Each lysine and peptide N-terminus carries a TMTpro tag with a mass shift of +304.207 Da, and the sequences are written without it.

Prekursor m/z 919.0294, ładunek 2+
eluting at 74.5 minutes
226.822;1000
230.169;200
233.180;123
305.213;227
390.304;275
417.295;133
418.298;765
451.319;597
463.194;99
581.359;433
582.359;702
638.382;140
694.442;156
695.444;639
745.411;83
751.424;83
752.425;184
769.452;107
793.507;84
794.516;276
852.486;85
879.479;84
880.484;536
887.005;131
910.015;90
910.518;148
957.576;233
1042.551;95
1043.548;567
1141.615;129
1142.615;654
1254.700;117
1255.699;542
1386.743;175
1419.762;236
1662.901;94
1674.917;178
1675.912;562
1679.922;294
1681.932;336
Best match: LYGNQYVIMK (high, 99%)
Modified residues: only the fixed ones
Chemical formula: C73[13C]14H139N15[15N]4O21S
Mass error: -1.2 ppm
Measured neutral mass: 1836.044 Da
Residues whose order the peaks leave open: none
Fragment assignments:
ion	m/z
y1+	451.319
y2+	582.359
y3+	695.444
y4+	794.516
y5+	957.576
y9+	1419.762
b1+	418.298
b2+	581.359
b3+	638.382
b4+	752.425
b5+	880.484
b6+	1043.548
b7+	1142.615
b8+	1255.699
b9+	1386.743
a1+	390.304
a5+	852.486
p-NH3++	910.518
int. YGNQ	463.194
tag ion	305.213

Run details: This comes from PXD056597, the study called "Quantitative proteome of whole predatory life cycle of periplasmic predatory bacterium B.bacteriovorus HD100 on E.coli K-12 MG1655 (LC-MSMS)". Sample source (organism): Bdellovibrio bacteriovorus HD100. Conditions of this sample: strain: HD100 and K-12 MG1655; material: cell pellet; genotype: wild type; medium: Ca/HEPES buffer. Protease used: trypsin. Note that the instrument was Orbitrap Fusion Lumos.